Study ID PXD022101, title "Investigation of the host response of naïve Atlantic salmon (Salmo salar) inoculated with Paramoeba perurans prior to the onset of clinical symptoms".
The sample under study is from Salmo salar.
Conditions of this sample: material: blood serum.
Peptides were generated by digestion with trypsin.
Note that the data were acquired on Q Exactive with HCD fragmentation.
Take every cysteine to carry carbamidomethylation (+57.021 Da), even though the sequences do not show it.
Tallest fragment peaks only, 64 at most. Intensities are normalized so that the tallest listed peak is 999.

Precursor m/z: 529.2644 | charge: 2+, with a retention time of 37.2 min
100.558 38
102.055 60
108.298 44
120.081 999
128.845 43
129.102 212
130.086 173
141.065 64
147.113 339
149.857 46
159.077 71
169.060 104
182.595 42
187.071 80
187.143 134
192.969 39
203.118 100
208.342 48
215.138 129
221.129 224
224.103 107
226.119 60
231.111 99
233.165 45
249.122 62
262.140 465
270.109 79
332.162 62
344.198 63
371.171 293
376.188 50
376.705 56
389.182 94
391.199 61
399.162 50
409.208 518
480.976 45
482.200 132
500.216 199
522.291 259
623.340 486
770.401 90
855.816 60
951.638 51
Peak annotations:
ion	m/z
y(1) +K	147.113
y(2) +D	262.140
y(3) +F	409.208
y(4) +L	522.291
y(5) +T	623.340
y(6) +F	770.401
b(2) +EG	187.071
y(1)-H2O	129.102
y(1)-NH3	130.086
y(3)-H2O	391.199
y(6)-H2O 2+	376.705
b(2)-H2O	169.060
b(3)-H2O	270.109
a(1)	102.055
a(2)	159.077
int. TL-CO	187.143
int. TL	215.138
int. TF-CO	221.129
int. TF-H2O	231.111
int. TF	249.122
int. LFD	376.188
imm(F)	120.081
Top candidate: EGTFTLFDK (0.99)
Mods: none
Formula: C49H72N10O16
Protein: Hemopexin (hpxa, A0A1S3PQV6)
Protein's organism: Salmo salar